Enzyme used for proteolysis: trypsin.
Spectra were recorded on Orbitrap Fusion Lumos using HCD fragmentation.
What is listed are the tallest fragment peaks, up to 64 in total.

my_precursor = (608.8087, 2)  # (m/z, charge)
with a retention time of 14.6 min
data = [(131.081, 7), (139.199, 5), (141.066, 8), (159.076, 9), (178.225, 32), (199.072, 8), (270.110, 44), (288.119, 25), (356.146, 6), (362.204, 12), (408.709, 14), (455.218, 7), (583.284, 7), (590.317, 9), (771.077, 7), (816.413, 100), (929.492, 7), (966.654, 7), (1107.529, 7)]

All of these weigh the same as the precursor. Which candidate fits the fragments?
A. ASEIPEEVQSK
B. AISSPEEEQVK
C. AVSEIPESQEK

The peptide is ASEIPEEVQSK (A).

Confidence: 0.99
Ion assignments: y7 = 816.413, b3-H2O = 270.110, b3 = 288.119, y7 2+ = 408.709, y3 = 362.204, b2 = 159.076, y5 = 590.317, b2-H2O = 141.066, a2 = 131.081, y8 = 929.492, PEE internal = 356.146